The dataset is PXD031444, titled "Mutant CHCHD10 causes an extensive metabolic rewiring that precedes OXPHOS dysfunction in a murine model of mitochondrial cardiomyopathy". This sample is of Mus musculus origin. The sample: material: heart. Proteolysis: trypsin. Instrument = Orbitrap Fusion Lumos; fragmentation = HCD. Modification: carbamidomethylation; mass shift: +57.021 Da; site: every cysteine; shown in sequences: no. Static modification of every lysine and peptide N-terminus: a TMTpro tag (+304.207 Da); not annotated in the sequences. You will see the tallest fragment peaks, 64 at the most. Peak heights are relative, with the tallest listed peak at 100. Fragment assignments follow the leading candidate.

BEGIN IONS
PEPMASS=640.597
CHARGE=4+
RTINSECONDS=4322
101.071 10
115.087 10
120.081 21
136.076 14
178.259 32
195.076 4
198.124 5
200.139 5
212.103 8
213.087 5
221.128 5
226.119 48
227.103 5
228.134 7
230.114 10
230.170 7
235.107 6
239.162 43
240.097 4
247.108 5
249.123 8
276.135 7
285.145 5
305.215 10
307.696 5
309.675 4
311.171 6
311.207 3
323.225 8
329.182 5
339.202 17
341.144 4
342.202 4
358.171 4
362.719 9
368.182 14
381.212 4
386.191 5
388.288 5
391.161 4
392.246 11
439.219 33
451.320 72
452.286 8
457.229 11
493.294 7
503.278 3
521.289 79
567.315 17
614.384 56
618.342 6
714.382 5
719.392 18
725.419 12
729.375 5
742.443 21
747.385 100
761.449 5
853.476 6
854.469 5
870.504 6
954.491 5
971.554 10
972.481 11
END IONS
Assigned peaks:
| m/z | ion |
|---|---|
| 451.32 | y1 +K |
| 614.38 | y2 +Y |
| 307.70 | y2(2+) |
| 742.44 | y3 +Q |
| 870.50 | y4 +Q |
| 971.55 | y5 +T |
| 392.25 | b1 +S |
| 521.29 | b2 +E |
| 618.34 | b3 +P |
| 747.39 | b4 +E |
| 725.42 | y3-NH3 |
| 853.48 | y4-NH3 |
| 503.28 | b2-H2O |
| 729.38 | b4-H2O |
| 954.49 | b6-H2O |
| 493.29 | a2 |
| 719.39 | a4 |
| 198.12 | int PQ-CO |
| 212.10 | int QT-H2O |
| 226.12 | int PQ |
| 227.10 | int EP |
| 230.11 | int QT |
| 276.14 | int FQ |
| 339.20 | int PQI |
| 342.20 | int ILD |
| 358.17 | int QTQ |
| 391.16 | int DFQ |
| 452.29 | int PQIL |
| 567.32 | int PQILD |
| 714.38 | int PQILDF |
| 101.07 | immonium Q |
| 120.08 | immonium F |
| 136.08 | immonium Y |
| 305.22 | tag ion |
Plausible peptides:
1. SEPEPQILDFQTQQYK (prob. 0.99)
Modified residues: only the fixed ones
Molecular formula: C103[13C]14H181N23[15N]4O36
Theoretical neutral mass: 2558.3514 Da
Share of listed intensity explained: 69%
Backbone bonds with an ion: 9 of 15
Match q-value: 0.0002